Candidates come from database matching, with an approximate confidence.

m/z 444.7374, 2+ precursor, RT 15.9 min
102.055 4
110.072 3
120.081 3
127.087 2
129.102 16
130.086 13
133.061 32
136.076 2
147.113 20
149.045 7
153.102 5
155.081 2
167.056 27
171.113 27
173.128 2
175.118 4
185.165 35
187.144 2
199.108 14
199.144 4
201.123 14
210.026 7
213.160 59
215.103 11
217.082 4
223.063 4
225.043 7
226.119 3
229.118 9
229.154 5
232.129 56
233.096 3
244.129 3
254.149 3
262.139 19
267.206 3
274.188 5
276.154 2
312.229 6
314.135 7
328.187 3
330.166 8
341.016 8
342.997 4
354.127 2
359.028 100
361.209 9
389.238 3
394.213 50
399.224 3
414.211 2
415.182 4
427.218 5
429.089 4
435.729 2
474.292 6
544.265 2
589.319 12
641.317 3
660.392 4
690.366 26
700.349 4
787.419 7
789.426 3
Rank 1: TPTDIVDK
Match confidence: confident, 99%
Precursor error: +0.3 ppm | Backbone bonds with an ion: 7 of 7 | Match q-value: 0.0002 | Precursor neutral mass: 887.460 Da | Specificity: one end was not made by the enzyme | Order not fixed by the main ion series: none
Fragment assignments: 147.113 (y1); 262.139 (y2); 361.209 (y3); 474.292 (y4); 589.319 (y5); 690.366 (y6); 787.419 (y7); 394.213 (y7++); 199.108 (b2); 415.182 (b4); 129.102 (y1-H2O); 130.086 (y1-NH3); 244.129 (y2-H2O); 171.113 (a2); 435.729 (prec-H2O++); 314.135 (int. PTD); 328.187 (int. DIV); 330.166 (int. TDI); 427.218 (int. PTDI); 641.317 (int. PTDIVD)

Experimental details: Protease used: trypsin. Data were collected with HCD fragmentation on Q Exactive HF.